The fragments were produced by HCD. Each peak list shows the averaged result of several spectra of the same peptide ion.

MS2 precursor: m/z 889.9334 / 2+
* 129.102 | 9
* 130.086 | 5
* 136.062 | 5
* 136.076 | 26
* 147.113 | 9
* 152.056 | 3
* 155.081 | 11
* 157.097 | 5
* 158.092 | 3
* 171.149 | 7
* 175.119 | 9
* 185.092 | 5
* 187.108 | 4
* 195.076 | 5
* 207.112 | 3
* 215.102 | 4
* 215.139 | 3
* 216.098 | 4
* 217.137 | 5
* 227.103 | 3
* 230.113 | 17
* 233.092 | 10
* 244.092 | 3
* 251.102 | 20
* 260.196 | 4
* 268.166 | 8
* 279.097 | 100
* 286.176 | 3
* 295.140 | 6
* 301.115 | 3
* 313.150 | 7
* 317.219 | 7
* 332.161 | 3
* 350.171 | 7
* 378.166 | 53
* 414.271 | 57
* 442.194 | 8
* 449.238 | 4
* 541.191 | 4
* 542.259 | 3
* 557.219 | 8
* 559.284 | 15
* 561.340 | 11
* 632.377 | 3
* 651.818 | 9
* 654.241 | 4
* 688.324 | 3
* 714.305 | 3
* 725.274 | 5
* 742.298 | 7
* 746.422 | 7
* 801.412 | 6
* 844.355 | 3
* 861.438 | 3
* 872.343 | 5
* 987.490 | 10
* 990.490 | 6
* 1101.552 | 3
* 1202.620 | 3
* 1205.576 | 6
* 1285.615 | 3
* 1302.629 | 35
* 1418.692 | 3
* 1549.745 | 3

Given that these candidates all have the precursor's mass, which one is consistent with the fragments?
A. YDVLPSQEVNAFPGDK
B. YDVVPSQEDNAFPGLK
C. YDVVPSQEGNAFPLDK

Answer: B
Looking at matched b and y ions, we get 3 for A, 14 for B and 8 for C.

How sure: very high
Matched peaks:
- 279.097: b2
- 414.271: y4
- 378.166: b3
- 1302.629: y12
- 136.076: imm(Y)
- 251.102: a2
- 561.340: y5
- 155.081: internal-PG
- 651.818: y12(2+)
- 129.102: y1-H2O
- 147.113: y1
- 268.166: internal-PGL
- 442.194: internal-PSQE
- 557.219: internal-PSQED
- 350.171: a3
- 746.422: y7
- 317.219: y3
- 313.150: internal-PSQ
- 1205.576: y11
- 295.140: internal-PSQ-H2O
- 990.490: y9
- 185.092: internal-PS
- 157.097: internal-PS-CO
- 130.086: y1-NH3
- 215.102: internal-DV
- 216.098: internal-SQ
- 260.196: y2
- 187.108: internal-DV-CO
- 632.377: y6
- 861.438: y8
- 301.115: internal-DNA
- 1285.615: y12-NH3